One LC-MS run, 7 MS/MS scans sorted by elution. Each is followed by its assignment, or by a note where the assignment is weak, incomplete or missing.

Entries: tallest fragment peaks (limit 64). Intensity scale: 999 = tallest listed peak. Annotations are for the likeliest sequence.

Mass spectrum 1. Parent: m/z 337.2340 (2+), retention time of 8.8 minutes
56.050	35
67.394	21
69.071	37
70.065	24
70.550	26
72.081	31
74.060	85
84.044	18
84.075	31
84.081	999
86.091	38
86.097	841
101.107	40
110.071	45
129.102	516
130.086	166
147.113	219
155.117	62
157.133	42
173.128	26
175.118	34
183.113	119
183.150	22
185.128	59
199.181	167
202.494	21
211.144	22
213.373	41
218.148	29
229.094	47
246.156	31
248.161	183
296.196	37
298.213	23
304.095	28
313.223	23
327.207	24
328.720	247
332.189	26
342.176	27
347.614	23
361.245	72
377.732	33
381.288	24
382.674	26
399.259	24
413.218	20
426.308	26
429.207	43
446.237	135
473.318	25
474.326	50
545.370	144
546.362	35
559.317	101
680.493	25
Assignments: -
Best hit: no peptide assigned
Observed mass: 672.453 Da

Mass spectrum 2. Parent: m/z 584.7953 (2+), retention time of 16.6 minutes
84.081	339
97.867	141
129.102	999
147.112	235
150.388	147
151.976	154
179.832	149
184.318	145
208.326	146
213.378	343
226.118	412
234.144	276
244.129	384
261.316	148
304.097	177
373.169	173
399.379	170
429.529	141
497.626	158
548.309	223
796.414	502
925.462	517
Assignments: 84.081 (immonium K-NH3) | 129.102 (y1-H2O) | 147.112 (y1) | 226.118 (b2-H2O) | 244.129 (b2) | 373.169 (b3) | 548.309 (y5) | 796.414 (y7) | 925.462 (y8)
Best hit: DKETFTQATK (confidence 85%)
Calculated mass: 1167.5772 Da | Precursor error: -1.0 ppm | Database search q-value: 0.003 | Observed mass: 1167.576 Da

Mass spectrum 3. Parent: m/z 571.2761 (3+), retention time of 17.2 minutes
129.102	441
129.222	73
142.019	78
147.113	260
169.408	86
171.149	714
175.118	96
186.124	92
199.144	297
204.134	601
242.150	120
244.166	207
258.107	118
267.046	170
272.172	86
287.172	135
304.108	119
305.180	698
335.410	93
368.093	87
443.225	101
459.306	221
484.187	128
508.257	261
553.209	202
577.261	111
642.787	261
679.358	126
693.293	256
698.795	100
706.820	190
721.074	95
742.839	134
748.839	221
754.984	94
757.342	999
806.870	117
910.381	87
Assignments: -
Best hit: unknown
Observed mass: 1710.806 Da

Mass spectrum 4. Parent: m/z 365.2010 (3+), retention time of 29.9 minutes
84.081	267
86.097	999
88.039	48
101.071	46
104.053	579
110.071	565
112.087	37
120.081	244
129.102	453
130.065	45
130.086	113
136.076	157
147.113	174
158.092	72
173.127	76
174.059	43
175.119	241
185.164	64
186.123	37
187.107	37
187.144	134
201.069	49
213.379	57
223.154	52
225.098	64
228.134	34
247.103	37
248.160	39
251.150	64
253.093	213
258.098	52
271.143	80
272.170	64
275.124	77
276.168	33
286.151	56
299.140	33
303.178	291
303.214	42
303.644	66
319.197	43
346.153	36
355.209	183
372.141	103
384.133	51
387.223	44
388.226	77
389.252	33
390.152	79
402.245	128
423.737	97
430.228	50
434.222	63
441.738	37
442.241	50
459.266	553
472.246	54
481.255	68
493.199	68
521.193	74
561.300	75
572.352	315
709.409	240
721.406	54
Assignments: 84.081 (immonium K-NH3) | 86.097 (immonium L/I) | 88.039 (immonium D) | 120.081 (immonium F) | 129.102 (y1-H2O) | 130.086 (y1-NH3) | 147.113 (y1) | 186.123 (b3-H2O(2+)) | 248.160 (y2) | 276.168 (b2) | 319.197 (y3) | 389.252 (b3) | 434.222 (y4) | 561.300 (b5)
Best hit: KFLGDVDATK (confidence 95%)
Calculated mass: 1092.5815 Da | Precursor error: -0.3 ppm | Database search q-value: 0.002 | Observed mass: 1092.581 Da

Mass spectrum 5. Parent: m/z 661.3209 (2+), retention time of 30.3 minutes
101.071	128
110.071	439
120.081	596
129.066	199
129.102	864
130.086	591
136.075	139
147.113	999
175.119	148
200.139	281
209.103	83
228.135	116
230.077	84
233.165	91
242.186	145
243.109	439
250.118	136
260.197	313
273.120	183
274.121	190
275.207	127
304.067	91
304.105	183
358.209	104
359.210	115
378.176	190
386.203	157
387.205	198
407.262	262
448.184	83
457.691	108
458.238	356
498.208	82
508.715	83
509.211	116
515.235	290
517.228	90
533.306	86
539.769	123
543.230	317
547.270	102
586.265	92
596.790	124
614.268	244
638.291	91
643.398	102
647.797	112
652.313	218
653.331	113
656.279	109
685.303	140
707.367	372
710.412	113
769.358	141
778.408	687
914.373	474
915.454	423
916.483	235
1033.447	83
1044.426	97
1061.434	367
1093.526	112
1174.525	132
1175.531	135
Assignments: -
Best hit: unknown
Observed mass: 1320.627 Da

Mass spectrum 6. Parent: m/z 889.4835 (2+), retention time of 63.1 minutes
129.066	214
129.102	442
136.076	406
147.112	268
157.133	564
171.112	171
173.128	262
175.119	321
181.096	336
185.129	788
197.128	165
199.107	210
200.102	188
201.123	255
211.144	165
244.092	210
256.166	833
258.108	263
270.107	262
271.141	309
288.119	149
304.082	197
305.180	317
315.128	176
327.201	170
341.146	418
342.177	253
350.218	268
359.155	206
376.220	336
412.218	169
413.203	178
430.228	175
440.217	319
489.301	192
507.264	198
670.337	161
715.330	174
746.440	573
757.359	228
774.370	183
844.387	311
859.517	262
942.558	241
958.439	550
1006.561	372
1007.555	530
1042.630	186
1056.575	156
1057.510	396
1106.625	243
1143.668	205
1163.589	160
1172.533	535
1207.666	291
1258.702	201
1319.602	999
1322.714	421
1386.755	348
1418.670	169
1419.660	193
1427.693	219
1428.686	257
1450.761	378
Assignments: -
Best hit: unknown
Observed mass: 1776.952 Da
A peptide near this m/z would explain some peaks: AIAAGADTVM(ox)LGSLLAGTK (2+), giving 147.112 (y1) | 185.129 (b2) | 256.166 (b3) | 305.180 (y3) | 327.201 (b4) | 376.220 (y4) | 489.301 (y5) | 746.440 (y8) | 1006.561 (y10)

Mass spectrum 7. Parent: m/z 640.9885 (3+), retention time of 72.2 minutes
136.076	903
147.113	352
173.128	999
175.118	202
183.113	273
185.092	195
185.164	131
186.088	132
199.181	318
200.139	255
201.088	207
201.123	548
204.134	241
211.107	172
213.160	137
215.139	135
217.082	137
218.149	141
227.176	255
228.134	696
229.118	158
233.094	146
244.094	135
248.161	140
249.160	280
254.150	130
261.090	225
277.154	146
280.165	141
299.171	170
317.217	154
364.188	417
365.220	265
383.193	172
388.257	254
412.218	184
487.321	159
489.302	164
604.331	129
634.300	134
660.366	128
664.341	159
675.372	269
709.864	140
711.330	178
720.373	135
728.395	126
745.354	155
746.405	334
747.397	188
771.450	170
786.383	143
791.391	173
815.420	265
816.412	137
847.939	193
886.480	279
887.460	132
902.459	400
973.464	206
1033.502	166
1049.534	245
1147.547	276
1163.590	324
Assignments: -
Best hit: no reliable match
Observed mass: 1919.944 Da

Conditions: The sample originates from Maribacter sp. MAR_2009_72. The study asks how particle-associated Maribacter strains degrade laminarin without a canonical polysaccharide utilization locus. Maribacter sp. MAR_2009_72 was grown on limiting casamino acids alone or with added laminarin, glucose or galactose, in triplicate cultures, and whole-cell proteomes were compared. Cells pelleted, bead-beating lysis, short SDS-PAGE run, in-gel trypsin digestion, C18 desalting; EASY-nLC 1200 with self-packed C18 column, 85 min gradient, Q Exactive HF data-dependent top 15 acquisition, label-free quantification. Sample conditions: strain: MAR_2009_72 (DSM 29384); material: cells; medium: HaHa_100V with 0.3 g/L casamino acids; treatment: galactose; dose: 2 g/L; time: harvest at OD600 0.25. Proteins were cut into peptides with trypsin. MS2 spectra: HCD, acquired on Q Exactive HF.